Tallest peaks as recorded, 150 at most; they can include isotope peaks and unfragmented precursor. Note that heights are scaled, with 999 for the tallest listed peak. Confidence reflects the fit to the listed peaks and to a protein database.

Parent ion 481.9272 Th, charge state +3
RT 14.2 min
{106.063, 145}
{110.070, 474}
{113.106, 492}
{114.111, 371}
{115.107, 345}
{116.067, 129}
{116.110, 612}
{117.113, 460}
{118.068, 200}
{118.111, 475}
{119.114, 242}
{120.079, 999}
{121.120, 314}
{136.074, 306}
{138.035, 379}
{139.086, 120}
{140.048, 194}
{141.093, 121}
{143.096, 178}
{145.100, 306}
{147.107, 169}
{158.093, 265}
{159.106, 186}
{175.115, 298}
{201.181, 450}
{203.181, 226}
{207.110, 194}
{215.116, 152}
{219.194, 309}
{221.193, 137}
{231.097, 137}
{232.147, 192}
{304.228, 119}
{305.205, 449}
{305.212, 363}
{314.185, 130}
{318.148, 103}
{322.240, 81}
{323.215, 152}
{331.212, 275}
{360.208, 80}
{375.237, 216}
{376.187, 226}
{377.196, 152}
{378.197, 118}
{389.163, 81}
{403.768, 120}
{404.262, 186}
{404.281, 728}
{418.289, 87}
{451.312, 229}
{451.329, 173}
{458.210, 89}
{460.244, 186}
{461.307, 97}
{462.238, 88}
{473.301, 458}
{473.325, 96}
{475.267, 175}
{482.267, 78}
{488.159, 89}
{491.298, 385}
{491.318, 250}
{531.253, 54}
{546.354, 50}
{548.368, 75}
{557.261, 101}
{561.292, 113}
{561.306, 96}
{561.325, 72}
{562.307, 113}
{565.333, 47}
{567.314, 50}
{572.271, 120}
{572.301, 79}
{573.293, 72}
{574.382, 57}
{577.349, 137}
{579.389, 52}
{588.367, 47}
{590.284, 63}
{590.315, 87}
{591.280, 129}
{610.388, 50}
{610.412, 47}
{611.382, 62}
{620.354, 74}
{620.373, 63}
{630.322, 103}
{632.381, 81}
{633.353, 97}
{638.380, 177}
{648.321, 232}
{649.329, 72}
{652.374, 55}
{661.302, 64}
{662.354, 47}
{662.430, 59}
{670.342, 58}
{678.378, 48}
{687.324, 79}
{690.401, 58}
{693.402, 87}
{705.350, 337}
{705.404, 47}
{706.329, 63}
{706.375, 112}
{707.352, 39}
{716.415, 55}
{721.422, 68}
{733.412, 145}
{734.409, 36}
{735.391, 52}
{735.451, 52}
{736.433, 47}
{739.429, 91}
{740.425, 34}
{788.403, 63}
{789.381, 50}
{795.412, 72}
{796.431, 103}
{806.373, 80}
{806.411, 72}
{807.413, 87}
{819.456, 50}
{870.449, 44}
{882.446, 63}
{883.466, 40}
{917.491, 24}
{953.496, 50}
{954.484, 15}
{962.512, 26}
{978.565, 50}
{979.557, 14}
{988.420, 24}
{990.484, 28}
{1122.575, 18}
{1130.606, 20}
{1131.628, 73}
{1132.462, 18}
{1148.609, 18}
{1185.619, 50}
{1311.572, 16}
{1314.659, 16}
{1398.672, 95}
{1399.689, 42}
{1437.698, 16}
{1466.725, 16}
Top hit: [iTRAQ8plex]-VSFTGSTEVGR [98%]
Chemical formula: C55[13C]7H102N17[15N]O21
Mass error: -5.1 ppm
Intensity explained: 36%
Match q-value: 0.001
Measured neutral mass: 1442.760 Da
Residues whose order the peaks leave open: V9-R11
Identified fragments: reporter ion = 113.106 | reporter ion = 114.111 | reporter ion = 115.107 | reporter ion = 116.110 | reporter ion = 117.113 | reporter ion = 118.111 | reporter ion = 119.114 | reporter ion = 121.120 | y1-NH3 = 158.093 | y2-NH3 = 215.116 | intact tag = 305.212 | y3-NH3 = 314.185 | y3 = 331.212 | b1 = 404.281 | y4 = 460.244 | b2-H2O = 473.301 | b2 = 491.318 | y5 = 561.306 | a3 = 610.388 | b3-H2O = 620.373 | y6-H2O = 630.322 | b3 = 638.380 | y6 = 648.321 | y6 iso1 = 649.329 | y7 = 705.350 | b4-H2O = 721.422 | b4 = 739.429 | b4 iso1 = 740.425 | y8-H2O = 788.403 | y8-NH3 = 789.381 | y8 = 806.411 | b6 = 883.466

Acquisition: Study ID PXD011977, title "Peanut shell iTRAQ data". organism=Arachis hypogaea. The sample: run type: fraction series; material: shell; extract: high-pH reversed-phase peptide fraction; itraq channels: mixed treatment conditions. enzyme=trypsin. Measured on TripleTOF 5600.